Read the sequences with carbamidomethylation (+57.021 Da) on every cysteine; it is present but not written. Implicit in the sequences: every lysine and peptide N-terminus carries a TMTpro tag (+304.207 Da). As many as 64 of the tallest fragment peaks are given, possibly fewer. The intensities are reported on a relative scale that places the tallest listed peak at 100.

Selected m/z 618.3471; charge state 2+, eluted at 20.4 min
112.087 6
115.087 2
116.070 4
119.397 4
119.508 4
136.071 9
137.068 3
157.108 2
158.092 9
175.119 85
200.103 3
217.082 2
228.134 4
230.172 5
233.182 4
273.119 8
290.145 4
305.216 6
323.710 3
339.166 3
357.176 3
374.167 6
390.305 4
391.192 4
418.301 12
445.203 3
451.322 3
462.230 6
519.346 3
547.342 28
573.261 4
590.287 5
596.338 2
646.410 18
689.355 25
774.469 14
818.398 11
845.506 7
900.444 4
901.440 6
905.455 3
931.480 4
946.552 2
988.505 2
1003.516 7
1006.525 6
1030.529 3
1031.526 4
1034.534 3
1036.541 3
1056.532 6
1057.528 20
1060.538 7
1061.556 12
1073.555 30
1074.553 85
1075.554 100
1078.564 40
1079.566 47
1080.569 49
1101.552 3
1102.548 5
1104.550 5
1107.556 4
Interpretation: LEVQATDR
Certainty: high, 99%
Alternative assignments: none close
PTMs: only the fixed ones
Chemical formula: C46[13C]7H91N13[15N]2O18
Theoretical neutral mass: 1234.6842 Da
Precursor error: -3.7 ppm
From protein: DNA topoisomerase 1 (TOP1, P11387)
Location: 701-708
Observed mass: 1234.680 Da
Order not shown by the fragments: none
Fragment assignments: y1 175.119 | y2 290.145 | y3 391.192 | y4 462.230 | y5 590.287 | y6 689.355 | y7 818.398 | b1 418.301 | b2 547.342 | b3 646.410 | b4 774.469 | b5 845.506 | b6 946.552 | y1-H2O 157.108 | y1-NH3 158.092 | y2-NH3 273.119 | y3-NH3 374.167 | y4-NH3 445.203 | y5-NH3 573.261 | a1 390.305 | a2 519.346 | int EVQ-H2O 339.166 | int EVQ 357.176 | R-NH3 immonium 112.087 | whole tag 305.216

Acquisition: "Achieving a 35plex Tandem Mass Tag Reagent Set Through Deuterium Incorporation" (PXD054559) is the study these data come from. The sample was obtained from Homo sapiens. Sample details: material: cells. Enzyme: trypsin. Fragmented by HCD.